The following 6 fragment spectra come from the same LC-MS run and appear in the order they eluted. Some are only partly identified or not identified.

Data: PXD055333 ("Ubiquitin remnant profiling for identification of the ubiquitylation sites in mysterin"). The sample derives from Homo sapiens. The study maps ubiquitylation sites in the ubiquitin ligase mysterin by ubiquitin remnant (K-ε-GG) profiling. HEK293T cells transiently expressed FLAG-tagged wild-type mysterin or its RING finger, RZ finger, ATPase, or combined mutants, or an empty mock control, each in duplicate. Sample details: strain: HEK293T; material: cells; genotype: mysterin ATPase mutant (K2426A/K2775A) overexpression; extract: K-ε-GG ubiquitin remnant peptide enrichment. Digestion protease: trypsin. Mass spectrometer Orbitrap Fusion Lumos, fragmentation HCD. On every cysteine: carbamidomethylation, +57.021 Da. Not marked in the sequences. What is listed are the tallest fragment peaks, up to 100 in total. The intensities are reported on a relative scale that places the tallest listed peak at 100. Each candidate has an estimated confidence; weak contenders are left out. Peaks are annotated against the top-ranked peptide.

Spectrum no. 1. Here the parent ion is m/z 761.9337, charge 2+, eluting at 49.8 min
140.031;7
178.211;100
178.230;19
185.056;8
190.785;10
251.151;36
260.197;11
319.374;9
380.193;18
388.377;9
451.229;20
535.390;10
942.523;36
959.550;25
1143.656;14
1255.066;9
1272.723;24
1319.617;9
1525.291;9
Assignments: 251.15 -> b2, 260.20 -> y2, 380.19 -> b3, 1272.72 -> y11
Peptide: HLEVLNVSENKLK [probable]
Monoisotopic mass: 1521.8515 Da
Matched intensity: 23%
Backbone bonds with an ion: 3 of 12
Protein match: Tubulin-specific chaperone E (TBCE, Q15813)

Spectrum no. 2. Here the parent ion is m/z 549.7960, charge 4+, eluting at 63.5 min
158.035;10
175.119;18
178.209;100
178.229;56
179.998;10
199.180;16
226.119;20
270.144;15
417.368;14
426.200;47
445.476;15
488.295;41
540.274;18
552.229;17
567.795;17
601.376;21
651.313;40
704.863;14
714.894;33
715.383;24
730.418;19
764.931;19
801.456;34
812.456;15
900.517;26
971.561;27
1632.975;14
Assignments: 175.12 -> y1, 226.12 -> int PQ, 426.20 -> b4-H2O, 488.30 -> y3, 601.38 -> y4, 651.31 -> b6-H2O, 714.89 -> y12 2+, 730.42 -> y5, 801.46 -> y6, 900.52 -> y7, 971.56 -> y8
Peptide: EDKAPQVDVDKAVAELK[GG]AR [probable]
Monoisotopic mass: 2195.1546 Da
Matched intensity: 47%
Backbone bonds with an ion: 8 of 18
Protein match: Glycine--tRNA ligase (GARS1, P41250)

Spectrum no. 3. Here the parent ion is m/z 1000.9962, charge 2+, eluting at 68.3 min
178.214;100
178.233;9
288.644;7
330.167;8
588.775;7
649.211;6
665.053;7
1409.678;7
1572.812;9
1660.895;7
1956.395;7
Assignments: 330.17 -> b3, 1409.68 -> y11
Peptide: SIEVYSAYNNVK[GG]ACLR [possible]

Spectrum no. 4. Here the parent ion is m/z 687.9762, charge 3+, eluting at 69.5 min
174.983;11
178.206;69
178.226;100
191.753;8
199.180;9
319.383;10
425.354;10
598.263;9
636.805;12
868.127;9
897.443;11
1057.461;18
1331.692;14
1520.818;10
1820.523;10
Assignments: 897.44 -> y7, 1057.46 -> y8
Peptide: SK[GG]DMVCGICMEVVYEK [possible]

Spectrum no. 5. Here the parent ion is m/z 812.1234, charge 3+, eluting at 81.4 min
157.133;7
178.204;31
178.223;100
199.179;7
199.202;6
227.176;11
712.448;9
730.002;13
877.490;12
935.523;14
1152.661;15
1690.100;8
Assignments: 199.18 -> a2, 227.18 -> b2, 712.45 -> y6, 1152.66 -> y10
Peptide: LILEVGEK[GG]SQAPTLELLQNPK [possible]

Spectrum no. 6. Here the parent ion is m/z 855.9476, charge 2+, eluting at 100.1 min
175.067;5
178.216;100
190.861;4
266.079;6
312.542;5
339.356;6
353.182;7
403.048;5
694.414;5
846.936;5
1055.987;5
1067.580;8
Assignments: 353.18 -> b3, 694.41 -> y6, 846.94 -> precursor-H2O 2+, 1067.58 -> y8
Peptide: [Gln->pyro-Glu]-QIQQYMK[GG]IISSFK [probable]
Monoisotopic mass: 1709.8811 Da
Matched intensity: 16%
Backbone bonds with an ion: 3 of 12
Protein match: Heat shock 70 kDa protein 4 (HSPA4, P34932)